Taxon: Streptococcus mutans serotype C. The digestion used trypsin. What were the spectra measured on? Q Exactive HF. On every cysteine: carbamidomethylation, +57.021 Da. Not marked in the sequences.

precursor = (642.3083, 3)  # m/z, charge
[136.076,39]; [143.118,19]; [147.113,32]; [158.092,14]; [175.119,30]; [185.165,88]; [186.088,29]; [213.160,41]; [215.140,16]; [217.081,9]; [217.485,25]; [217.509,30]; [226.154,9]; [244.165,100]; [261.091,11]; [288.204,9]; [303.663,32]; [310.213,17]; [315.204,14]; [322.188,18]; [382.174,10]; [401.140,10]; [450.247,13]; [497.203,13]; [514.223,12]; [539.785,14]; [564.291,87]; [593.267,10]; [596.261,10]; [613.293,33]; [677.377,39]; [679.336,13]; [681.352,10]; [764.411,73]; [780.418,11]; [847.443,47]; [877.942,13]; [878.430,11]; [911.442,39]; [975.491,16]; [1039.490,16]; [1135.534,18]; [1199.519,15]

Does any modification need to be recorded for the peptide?
Modified: yes (oxidation on M10).

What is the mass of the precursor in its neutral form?
The calculation (m/z − 1.00728) × 3 returns 1923.903 Da.

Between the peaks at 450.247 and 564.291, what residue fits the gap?
With a residue mass of 114.043, asparagine (N) matches the gap of 114.044.

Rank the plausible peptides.
1) IVDGNNLCQM[Oxidation]SLNQFR, strong, 90%

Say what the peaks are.
mz,ion
158.092,y1-NH3
175.119,y1
185.165,a2
213.160,b2
322.188,y2
401.140,internal-DGNN
450.247,y3
564.291,y4
596.261,b6-NH3
613.293,b6
677.377,y5
764.411,y6
847.443,y7-CH4SO
911.442,y7
1039.490,y8
1135.534,y9-CH4SO
1199.519,y9

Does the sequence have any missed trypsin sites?
Zero missed sites.